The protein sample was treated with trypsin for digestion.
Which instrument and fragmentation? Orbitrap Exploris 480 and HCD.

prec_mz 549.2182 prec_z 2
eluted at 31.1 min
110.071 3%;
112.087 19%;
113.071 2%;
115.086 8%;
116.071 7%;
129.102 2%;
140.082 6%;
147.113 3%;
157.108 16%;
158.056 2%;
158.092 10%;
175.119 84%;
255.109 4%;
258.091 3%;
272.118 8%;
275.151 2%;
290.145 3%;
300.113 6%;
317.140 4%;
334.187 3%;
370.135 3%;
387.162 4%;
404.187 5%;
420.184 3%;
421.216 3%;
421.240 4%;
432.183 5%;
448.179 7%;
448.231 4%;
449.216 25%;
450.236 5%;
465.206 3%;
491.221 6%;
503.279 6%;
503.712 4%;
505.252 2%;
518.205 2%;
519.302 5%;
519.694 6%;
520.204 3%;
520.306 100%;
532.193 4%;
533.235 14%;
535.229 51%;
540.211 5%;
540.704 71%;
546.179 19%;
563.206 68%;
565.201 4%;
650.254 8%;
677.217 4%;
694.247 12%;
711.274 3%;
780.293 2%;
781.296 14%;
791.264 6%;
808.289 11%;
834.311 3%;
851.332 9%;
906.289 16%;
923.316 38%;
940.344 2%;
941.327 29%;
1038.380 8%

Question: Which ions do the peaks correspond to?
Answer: 175.119 = y1 | 290.145 = y2 | 404.187 = y3 | 535.229 = y4 | 650.254 = y5 | 781.296 = y6 | 941.327 = y7 | 317.140 = b2 | 448.179 = b3 | 563.206 = b4 | 694.247 = b5 | 808.289 = b6 | 923.316 = b7 | 157.108 = y1-H2O | 158.092 = y1-NH3 | 387.162 = y3-NH3 | 518.205 = y4-NH3 | 300.113 = b2-NH3 | 546.179 = b4-NH3 | 677.217 = b5-NH3 | 791.264 = b6-NH3 | 906.289 = b7-NH3 | 420.184 = a3 | 780.293 = a6 | 540.211 = p-H2O++ | 540.704 = p-NH3++ | 112.087 = immonium R-NH3

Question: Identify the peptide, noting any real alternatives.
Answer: RC(+57.02)MDMNDR [99%]

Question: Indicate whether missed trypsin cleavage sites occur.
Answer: 1, namely after R1.